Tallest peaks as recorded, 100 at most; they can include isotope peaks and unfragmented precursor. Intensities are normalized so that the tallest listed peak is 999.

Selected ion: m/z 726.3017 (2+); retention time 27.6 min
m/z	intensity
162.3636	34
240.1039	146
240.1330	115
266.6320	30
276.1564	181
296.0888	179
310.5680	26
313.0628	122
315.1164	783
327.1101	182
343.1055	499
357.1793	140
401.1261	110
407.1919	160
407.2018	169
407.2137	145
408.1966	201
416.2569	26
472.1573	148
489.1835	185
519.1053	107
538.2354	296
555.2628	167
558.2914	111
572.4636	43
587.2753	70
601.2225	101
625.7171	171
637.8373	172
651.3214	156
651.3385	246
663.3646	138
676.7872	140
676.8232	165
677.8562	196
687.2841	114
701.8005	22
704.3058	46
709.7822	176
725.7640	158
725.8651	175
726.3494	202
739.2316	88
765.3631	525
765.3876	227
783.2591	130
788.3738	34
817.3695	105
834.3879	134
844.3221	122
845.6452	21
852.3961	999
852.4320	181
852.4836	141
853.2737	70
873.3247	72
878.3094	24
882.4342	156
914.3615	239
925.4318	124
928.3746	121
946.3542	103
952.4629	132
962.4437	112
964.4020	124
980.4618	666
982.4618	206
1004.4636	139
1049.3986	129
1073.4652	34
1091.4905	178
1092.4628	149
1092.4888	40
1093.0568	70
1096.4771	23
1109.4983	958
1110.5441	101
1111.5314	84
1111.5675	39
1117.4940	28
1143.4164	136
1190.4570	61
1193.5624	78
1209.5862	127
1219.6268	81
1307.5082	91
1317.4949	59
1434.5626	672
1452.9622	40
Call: Y[Phospho]VEQSNLMMEK
Reliability: high, 99%
Close rivals: n/a
Chemical formula: C58H95N14O23PS2; Calculated mass: 1450.5874 Da; Error: +1.0 ppm; Intensity explained: 45%; Bond coverage: 8 of 10; Residues the ladder does not order: Y1-V2, E10-K11
Identified fragments:
mz,ion
276.1564,y2
315.1164,a2
343.1055,b2
357.1793,int. VEQ
407.1919,y3
472.1573,b3
538.2354,y4
555.2628,y9++
651.3214,y5
765.3631,y6
783.2591,b6-H2O
834.3879,y7-H2O
852.3961,y7
914.3615,b7
962.4437,y8-H2O
980.4618,y8
1091.4905,y9-H2O
1092.4628,y9-NH3
1092.4888,y9-H2O isotope
1109.4983,y9

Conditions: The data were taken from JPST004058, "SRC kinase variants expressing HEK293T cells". Sample from Homo sapiens. Sample details: strain: HEK293T; material: cell lysate; extract: TiO2 phosphopeptide enrichment. Proteolytic enzyme: trypsin.